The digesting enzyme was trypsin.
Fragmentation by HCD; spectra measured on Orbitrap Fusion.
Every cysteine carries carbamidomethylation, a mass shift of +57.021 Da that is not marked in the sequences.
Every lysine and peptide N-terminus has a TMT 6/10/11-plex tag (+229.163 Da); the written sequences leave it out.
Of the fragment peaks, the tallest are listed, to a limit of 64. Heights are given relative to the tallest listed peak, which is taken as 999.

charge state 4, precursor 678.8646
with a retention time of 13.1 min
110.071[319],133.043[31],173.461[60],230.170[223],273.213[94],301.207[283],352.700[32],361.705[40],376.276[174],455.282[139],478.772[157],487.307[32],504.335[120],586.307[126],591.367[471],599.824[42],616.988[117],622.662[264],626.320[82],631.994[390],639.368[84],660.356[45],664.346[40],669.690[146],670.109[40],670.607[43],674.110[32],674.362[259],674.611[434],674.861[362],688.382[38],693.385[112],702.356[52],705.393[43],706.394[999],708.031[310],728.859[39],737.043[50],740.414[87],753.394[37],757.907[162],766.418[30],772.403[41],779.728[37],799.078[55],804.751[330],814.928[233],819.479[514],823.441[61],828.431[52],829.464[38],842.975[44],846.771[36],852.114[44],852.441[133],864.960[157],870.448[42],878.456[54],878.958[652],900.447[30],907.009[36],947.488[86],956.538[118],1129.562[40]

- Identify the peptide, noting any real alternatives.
  APGPSTCQKENQHLDSQK, probability 99%

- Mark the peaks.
  376.276	y1 +K
504.335	y2 +Q
591.367	y3 +S
706.394	y4 +D
819.479	y5 +L
956.538	y6 +H
478.772	y6++
599.824	y8++ +NQ
664.346	y9++ +E
842.975	y10++ +K
907.009	y11++ +Q
753.394	y15+++
772.403	y16+++ +G
804.751	y17+++ +P
301.207	b1 +A
455.282	b3 +PG
639.368	b5 +PS
740.414	b6 +T
900.447	b7 +C
693.385	b9++ +QK
757.907	b10++ +E
814.928	b11++ +N
878.958	b12++ +Q
947.488	b13++ +H
631.994	b13+++
669.690	b14+++ +L
708.031	b15+++ +D
737.043	b16+++ +S
779.728	b17+++ +Q
487.307	y2-NH3
688.382	y4-H2O
870.448	b12-NH3++
273.213	a1
674.362	parent-H2O++++
674.611	parent-NH3++++
110.071	imm(H)
133.043	imm(C(cam))
230.170	tag ion
674.861	parent-NH3++++ 13C

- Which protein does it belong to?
  A-kinase anchor protein 4 (AKAP4, Q5JQC9), residues 606 to 623.